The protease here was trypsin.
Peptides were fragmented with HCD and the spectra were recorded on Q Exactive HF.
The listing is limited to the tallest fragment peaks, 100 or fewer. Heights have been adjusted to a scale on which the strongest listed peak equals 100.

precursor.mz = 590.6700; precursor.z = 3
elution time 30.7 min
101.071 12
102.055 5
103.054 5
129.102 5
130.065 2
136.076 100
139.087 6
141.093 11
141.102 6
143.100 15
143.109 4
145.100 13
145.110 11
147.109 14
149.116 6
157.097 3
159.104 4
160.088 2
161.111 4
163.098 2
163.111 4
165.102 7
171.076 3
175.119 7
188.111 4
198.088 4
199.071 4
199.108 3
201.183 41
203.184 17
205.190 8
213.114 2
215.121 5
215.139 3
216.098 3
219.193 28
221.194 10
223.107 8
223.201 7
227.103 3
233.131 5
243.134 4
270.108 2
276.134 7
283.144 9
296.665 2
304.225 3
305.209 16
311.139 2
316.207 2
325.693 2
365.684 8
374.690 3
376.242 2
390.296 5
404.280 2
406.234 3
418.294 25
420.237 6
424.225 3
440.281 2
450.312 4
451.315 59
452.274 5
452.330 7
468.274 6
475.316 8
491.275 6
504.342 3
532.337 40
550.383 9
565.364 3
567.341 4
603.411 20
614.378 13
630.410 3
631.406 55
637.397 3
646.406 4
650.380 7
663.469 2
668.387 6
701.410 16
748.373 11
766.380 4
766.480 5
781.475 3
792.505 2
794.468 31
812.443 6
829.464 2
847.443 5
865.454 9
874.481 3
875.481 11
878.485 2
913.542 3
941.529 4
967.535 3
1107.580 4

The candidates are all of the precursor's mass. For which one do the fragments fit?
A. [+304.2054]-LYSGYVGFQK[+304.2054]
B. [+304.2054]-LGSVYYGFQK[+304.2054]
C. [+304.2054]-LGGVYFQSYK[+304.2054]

The answer is C.

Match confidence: high
Fragment annotation:
mz,ion
101.071,imm Q
129.102,GV-CO internal
136.076,imm Y
157.097,GV internal
198.088,QS-H2O internal
216.098,QS internal
276.134,FQ internal
283.144,YF-CO internal
305.209,intact tag
311.139,YF internal
390.296,a(1)
406.234,y(4)-H2O++
418.294,b(1)
451.315,y(1)
475.316,b(2)
504.342,a(3)
532.337,b(3)
603.411,a(4)
614.378,y(2)
631.406,b(4)
701.410,y(3)
794.468,b(5)
812.443,y(4)-NH3
829.464,y(4)
913.542,a(6)
941.529,b(6)